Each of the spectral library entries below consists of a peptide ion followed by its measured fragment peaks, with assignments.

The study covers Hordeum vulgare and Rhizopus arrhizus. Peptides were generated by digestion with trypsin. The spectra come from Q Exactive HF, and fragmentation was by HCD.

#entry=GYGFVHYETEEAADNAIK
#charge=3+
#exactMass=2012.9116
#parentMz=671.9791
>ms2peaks
147.112 : 134 = y1
160.683 : 39
185.128 : 75 = int AI
193.097 : 999 = a2
221.092 : 174 = b2
226.119 : 41
231.098 : 73 = int ET
237.135 : 53 = int VH
259.536 : 38
260.197 : 100 = y2
278.112 : 57 = b3
286.153 : 42
301.117 : 93
302.285 : 181
302.327 : 89
307.625 : 45
331.233 : 67 = y3
372.151 : 95 = int AADN
413.830 : 39
441.223 : 69 = int GFVH
443.191 : 42
445.275 : 178 = y4
554.232 : 57
560.302 : 132 = y5
604.288 : 58
631.337 : 154 = y6
694.686 : 57
702.372 : 265 = y7
733.326 : 81
831.417 : 115 = y8
953.383 : 56
1061.513 : 51 = y10
1084.559 : 41
1353.612 : 85 = y12
$$$$
Estimated probability: 99%

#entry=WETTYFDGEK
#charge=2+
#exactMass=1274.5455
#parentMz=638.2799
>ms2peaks
102.055 : 83 = Imm-E
110.071 : 114
120.081 : 197 = Imm-F
129.102 : 212 = y1-H2O
130.065 : 474
130.086 : 174 = y1-NH3
132.081 : 242
136.076 : 225 = Imm-Y
147.113 : 328 = y1
155.081 : 57
159.091 : 999 = Imm-W
160.075 : 49
170.044 : 74
170.060 : 824
173.092 : 85
185.092 : 71
187.071 : 61 = int GE
187.088 : 56
208.375 : 48
216.102 : 580
225.102 : 179
243.111 : 68
253.096 : 92
271.108 : 241
288.134 : 214 = a2
299.101 : 222
302.282 : 142
316.128 : 154 = b2
320.123 : 70 = int FDG
333.176 : 476 = y3
448.205 : 206 = y4
530.975 : 60
595.273 : 217 = y5
693.366 : 63
754.324 : 78
758.333 : 214 = y6
859.385 : 228 = y7
960.431 : 494 = y8
1071.451 : 115 = y9-H2O
1089.463 : 147 = y9
$$$$
Estimated probability: 99%

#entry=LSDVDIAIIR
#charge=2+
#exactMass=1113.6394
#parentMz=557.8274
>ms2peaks
84.045 : 75
84.081 : 92
86.091 : 40
86.097 : 999 = Imm-L/I
88.040 : 24 = Imm-D
101.071 : 37
102.055 : 25
110.071 : 64
113.129 : 25
120.081 : 86
129.102 : 62
130.085 : 27
136.075 : 74
141.101 : 23
155.117 : 30
159.091 : 46
171.149 : 29
173.128 : 99 = a2
175.119 : 111 = y1
183.113 : 37 = b2-H2O
187.107 : 62
200.138 : 47
201.124 : 109 = b2
209.613 : 55
209.639 : 104
229.119 : 28 = int DI
271.176 : 32 = y2-NH3
298.139 : 45 = b3-H2O
301.959 : 72
316.151 : 52 = b3
330.130 : 25 = int DVD
387.217 : 26
472.324 : 61 = y4
585.407 : 110 = y5
700.433 : 138 = y6
799.505 : 60 = y7
914.534 : 101 = y8
946.761 : 25
1001.560 : 47 = y9
1052.693 : 29
$$$$
Estimated probability: 99%

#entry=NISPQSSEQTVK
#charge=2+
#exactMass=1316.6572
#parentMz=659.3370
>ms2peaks
101.071 : 106 = Imm-Q
116.320 : 67
116.580 : 75
129.102 : 88 = y1-H2O
136.075 : 75
141.102 : 108
147.113 : 132 = y1
155.118 : 117
157.097 : 80 = int SP-CO
172.379 : 74
183.112 : 173
185.093 : 78 = int SP
200.139 : 999 = a2
209.571 : 341
211.108 : 221 = b2-NH3
226.118 : 159 = int PQ
228.134 : 702 = b2
243.004 : 75
256.129 : 109
302.274 : 119
302.311 : 213
315.168 : 200 = b3
475.286 : 77 = y4
691.358 : 111 = y6
778.394 : 224 = y7
906.446 : 108 = y8
1003.506 : 448 = y9
1004.497 : 202
1090.535 : 390 = y10
$$$$
Estimated probability: 99%